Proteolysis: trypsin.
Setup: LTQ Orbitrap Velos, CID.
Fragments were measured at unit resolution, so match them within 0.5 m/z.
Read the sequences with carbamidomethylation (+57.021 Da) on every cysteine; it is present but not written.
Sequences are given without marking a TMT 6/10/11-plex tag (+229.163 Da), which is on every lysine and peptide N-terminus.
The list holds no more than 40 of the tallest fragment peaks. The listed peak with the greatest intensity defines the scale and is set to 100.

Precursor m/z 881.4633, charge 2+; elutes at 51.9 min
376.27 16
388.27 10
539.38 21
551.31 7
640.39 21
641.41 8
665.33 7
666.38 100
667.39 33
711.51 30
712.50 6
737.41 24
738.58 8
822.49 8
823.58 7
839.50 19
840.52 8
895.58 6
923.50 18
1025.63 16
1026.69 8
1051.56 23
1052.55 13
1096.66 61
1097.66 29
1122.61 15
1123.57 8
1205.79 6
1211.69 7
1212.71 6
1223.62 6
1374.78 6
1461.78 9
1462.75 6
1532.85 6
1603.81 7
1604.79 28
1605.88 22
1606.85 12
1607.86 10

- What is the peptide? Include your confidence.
  ASYDAWQATYK (very high)

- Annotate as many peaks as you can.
  y1 at 376.27, b2 at 388.27, y2 at 539.38, b3 at 551.31, y3 at 640.39, y3 iso1 at 641.41, b4 at 666.38, b4 iso1 at 667.39, y4 at 711.51, y4 iso1 at 712.50, b5 at 737.41, b5 iso1 at 738.58, y5-NH3 at 822.49, y5 at 839.50, y5 iso1 at 840.52, a6 at 895.58, b6 at 923.50, y6 at 1025.63, y6 iso1 at 1026.69, b7 at 1051.56, b7 iso1 at 1052.55, y7 at 1096.66, y7 iso1 at 1097.66, b8 at 1122.61, b8 iso1 at 1123.57, b9-H2O at 1205.79, y8 at 1211.69, y8 iso1 at 1212.71, b9 at 1223.62, y9 at 1374.78, y10 at 1461.78, y10 iso1 at 1462.75

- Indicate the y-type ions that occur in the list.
  y1, y2, y3, y4, y5, y6, y7, y8, y9 and y10.

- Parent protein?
  transketolase (PCAL00307_LOCUS8523, A0A7S4E6F1), residues 360 to 370; it is shared, with other genes numbering 1.

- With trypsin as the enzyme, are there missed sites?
  Count: 0.